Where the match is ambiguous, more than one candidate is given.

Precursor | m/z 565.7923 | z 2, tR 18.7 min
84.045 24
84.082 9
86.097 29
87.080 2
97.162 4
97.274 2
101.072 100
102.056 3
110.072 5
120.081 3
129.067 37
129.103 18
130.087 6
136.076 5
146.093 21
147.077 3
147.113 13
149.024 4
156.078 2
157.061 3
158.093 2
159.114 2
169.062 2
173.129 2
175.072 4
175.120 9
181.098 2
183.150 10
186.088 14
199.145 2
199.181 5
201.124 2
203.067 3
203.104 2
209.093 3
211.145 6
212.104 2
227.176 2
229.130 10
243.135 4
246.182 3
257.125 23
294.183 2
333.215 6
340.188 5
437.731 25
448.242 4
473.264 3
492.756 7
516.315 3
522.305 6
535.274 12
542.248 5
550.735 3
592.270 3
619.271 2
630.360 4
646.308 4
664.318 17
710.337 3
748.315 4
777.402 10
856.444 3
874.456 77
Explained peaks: 84.045 (Imm-E-H2O) | 84.082 (Imm-K-NH3) | 86.097 (Imm-L/I) | 101.072 (a2+) | 102.056 (Imm-E) | 129.067 (b2+) | 129.103 (y1-H2O+) | 130.087 (y1-NH3+) | 147.113 (y1+) | 158.093 (internal-GQ-CO) | 175.072 (internal-SD-CO) | 183.150 (internal-PL-CO) | 186.088 (internal-GQ) | 203.067 (internal-SD) | 211.145 (internal-PL) | 229.130 (a3+) | 243.135 (internal-LE) | 246.182 (y2+) | 257.125 (b3+) | 333.215 (y3+) | 340.188 (internal-PLE) | 437.731 (y8++) | 448.242 (y4+) | 492.756 (y9-H2O++) | 535.274 (y5+) | 542.248 (internal-PLESD) | 646.308 (y6-H2O+) | 664.318 (y6+) | 777.402 (y7+) | 856.444 (y8-H2O+) | 874.456 (y8+)
First choice: AGQPLESDSVK (99%)
Chemical formula: C47H79N13O19
Intensity explained: 80%
Backbone bonds with an ion: 9 of 10
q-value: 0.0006
Organism: Homo sapiens
Order taken from the database: A1-G2

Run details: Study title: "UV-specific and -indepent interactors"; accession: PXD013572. Organism of origin: Homo sapiens. Chromatin-enriched fractions, benzonase-solubilised, GFP-Trap pull-down 1 h after UV-C (20 J/m2) or mock; on-bead trypsin digestion, C18 StageTip desalting; EASY-nLC 1000 C18 nanoLC, Q Exactive positive-mode top-7 DDA, label-free quantification in MaxQuant. The sample: strain: U2OS Flp-In/T-REx; material: cells, chromatin-enriched fraction; treatment: UV-C irradiation; dose: 20 J/m2; time: 1 h after UV; medium: DMEM with 10% fetal bovine serum. Proteins were proteolysed with trypsin. Data were collected with HCD fragmentation on Q Exactive.